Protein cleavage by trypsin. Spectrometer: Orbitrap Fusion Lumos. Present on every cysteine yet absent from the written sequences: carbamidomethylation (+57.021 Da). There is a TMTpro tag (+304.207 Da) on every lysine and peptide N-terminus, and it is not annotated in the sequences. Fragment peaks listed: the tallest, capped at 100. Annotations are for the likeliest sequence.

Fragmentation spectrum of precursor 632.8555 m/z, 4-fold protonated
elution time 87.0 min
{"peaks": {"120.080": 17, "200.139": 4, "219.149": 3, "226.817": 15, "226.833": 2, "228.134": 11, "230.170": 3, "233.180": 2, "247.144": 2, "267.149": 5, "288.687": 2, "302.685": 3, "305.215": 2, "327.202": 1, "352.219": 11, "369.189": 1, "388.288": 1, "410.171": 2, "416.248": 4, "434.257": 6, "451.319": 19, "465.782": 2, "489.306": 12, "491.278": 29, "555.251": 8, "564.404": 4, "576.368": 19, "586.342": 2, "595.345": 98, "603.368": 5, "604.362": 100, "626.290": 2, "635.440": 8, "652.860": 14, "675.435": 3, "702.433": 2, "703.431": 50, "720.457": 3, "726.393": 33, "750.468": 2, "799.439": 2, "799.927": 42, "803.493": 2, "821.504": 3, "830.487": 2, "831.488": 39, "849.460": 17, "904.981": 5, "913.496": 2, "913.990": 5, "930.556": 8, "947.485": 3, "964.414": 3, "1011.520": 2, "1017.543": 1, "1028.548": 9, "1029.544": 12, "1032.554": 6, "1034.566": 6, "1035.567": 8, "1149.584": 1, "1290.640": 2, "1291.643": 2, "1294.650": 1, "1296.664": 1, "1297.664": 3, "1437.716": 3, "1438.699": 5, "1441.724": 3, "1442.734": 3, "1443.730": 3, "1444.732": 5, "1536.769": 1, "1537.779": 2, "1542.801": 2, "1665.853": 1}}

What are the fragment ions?
451.32 y1
564.40 y2
635.44 y3
750.47 y4
821.50 y5
489.31 y6²⁺
595.35 y8²⁺
652.86 y9²⁺
726.39 y10²⁺
799.93 y11²⁺
849.46 y12²⁺
913.50 y13²⁺
434.26 b1
491.28 b2
604.36 b3
703.43 b4
831.49 b5
930.56 b6
947.49 b14²⁺
803.49 y5-H2O
904.98 y13-NH3²⁺
576.37 a3
675.44 a4
200.14 int VQ-CO
219.15 int VF-CO
228.13 int VQ
247.14 int VF
327.20 int VQV
369.19 int PDR
410.17 int FFD
555.25 int PDRAD
626.29 int PDRADA
120.08 immonium F
305.22 cleaved tag
913.99 y13²⁺ iso1

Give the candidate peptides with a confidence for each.
EGIVQVFFDPDRADALK
Conf.: 99%
Could also be: none in contention